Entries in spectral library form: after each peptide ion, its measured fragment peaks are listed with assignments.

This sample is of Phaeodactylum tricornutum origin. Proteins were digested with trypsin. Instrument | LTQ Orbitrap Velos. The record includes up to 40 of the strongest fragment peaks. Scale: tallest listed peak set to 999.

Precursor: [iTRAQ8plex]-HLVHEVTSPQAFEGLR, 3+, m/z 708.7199
110.071	318	imm(H)
145.107	173	?
147.109	195	?
175.119	186	y1
201.183	329	?
203.184	159	?
219.194	670	?
221.194	347	?
223.201	221	?
305.209	409	?
382.246	202	?
396.242	361	b4++
419.253	321	?
442.265	158	b1
451.316	999	?
452.280	240	?
460.764	688	b5++
470.251	168	?
472.259	197	?
490.272	165	?
510.299	207	b6++
555.353	241	b2
565.360	167	?
566.343	598	?
622.392	162	?
623.363	395	?
654.420	414	b3
690.443	263	?
711.396	350	?
736.447	514	?
790.477	242	?
810.463	440	?
847.495	600	?
880.503	274	?
917.483	497	y8
1004.518	200	y9
1095.573	364	?
1105.568	360	y10
1204.633	236	y11
1333.683	163	y12
How sure: almost certain, 99%

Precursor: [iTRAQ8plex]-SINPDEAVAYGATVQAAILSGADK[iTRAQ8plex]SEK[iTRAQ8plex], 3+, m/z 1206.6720
136.076	169	imm(Y)
201.184	340	?
219.194	344	?
221.194	161	?
305.210	197	tag ion
375.166	153	?
392.241	381	b1
451.315	332	y1
505.326	327	b2
516.266	313	?
550.346	343	y4++
565.802	473	?
601.319	548	?
619.368	999	b3
667.389	164	y3
682.853	227	?
711.361	215	?
711.864	288	?
715.403	191	y8++
771.947	252	y9++
788.398	197	?
797.402	182	?
831.452	309	b5
837.934	406	?
946.488	356	?
960.488	285	b6
1031.526	516	b7
1099.683	184	y4
1130.596	708	b8
1200.651	232	p-H2O+++
1201.637	977	b9
1342.781	365	y7
1364.704	357	b10
1429.804	639	y8
1492.757	218	b12
1500.303	201	y24++
1542.881	608	y9
1655.982	167	y10
1657.385	301	?
1798.029	152	y12
How sure: almost certain, 99%

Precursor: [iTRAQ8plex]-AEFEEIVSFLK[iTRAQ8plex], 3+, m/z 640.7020
102.055	152	imm(E)
136.076	66	?
139.087	34	?
143.101	31	?
149.116	32	?
187.107	38	int VS
201.184	85	?
205.190	46	?
207.113	77	int SF-CO
219.194	130	?
223.201	82	?
233.165	34	?
235.108	44	int SF
259.093	65	int EE
277.119	43	int EF
282.181	40	?
305.209	73	tag ion
376.246	75	b1
391.204	69	?
406.162	34	int EFE
450.312	38	?
451.315	626	y1
455.726	83	?
505.288	197	b2
512.266	35	?
564.398	431	y2
652.358	163	b3
711.468	175	y3
780.496	36	y4-H2O
781.399	280	b4
798.499	381	y4
882.449	66	a5
897.567	108	y5
909.439	53	?
910.442	999	b5
995.525	36	a6
1023.528	390	b6
1122.595	52	b7
1191.617	129	b8-H2O
1209.630	33	b8
How sure: almost certain, 99%

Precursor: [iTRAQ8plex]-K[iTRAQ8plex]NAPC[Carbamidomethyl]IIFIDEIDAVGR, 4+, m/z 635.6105
102.055	76	imm(E)
136.076	151	?
175.119	75	y1
219.194	146	?
229.118	71	int ID
232.140	83	y2
233.164	118	?
305.209	115	?
402.246	193	y4
404.275	156	?
451.316	330	?
461.797	288	b3++
503.350	101	?
517.272	482	y5
538.262	80	?
544.833	205	?
564.392	88	?
566.320	72	?
576.337	79	?
589.839	92	?
590.338	726	b5++
601.378	81	?
630.355	212	y6
632.884	231	?
646.383	146	?
646.881	999	b6++
702.925	131	?
703.423	950	b7++
759.399	196	y7
776.954	427	b8++
811.927	115	?
833.497	78	b9++
874.425	601	y8
879.452	78	?
891.014	171	b10++
922.565	73	?
955.060	91	?
955.545	194	b11++
987.509	197	y9
1134.578	302	y10
How sure: almost certain, 99%